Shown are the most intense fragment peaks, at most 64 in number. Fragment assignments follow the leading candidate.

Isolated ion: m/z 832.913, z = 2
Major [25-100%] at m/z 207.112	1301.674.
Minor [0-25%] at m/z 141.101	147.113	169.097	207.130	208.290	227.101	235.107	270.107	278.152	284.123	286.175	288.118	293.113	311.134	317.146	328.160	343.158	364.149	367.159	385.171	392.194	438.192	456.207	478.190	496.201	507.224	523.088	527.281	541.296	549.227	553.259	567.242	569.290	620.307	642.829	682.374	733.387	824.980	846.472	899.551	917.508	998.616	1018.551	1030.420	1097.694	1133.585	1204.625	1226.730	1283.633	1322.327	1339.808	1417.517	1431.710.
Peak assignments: internal PA-CO 141.101 | y1 147.113 | internal PA 169.097 | a2 207.112 | internal EP 227.101 | b2 235.107 | internal ADT-H2O 270.107 | y2 278.152 | internal PAD 284.123 | internal TAL 286.175 | internal ADT 288.118 | internal YE 293.113 | internal LDN 343.158 | b3 364.149 | internal PADT 385.171 | y3 392.194 | internal PADTA 456.207 | y4 507.224 | internal PADTAL 569.290 | y5 620.307 | y12-NH3²⁺ 642.829 | y6 733.387 | y7 846.472 | y8 917.508 | y9 1018.551 | y10 1133.585 | y11 1204.625 | y12 1301.674
Possible sequences:
1. AYEPADTALLLDNMK (prob. 99%)
Modifications: none; Molecular formula: C73H117N17O25S; Theoretical neutral mass: 1663.8127 Da; Matched intensity: 80%; Cleavages seen: 13 of 14; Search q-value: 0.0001; Protein's organism: Homo sapiens; Precursor neutral mass: 1663.811 Da; Peptide ends: one end was not made by the enzyme

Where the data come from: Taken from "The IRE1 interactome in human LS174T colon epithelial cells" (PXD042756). The sample was obtained from Homo sapiens. Experimental condition: strain: LS174T; material: colon epithelial cell line. The protein sample was treated with trypsin for digestion. MS used: Q Exactive. Fragments with a clear isotope pattern were recalculated as singly charged ions.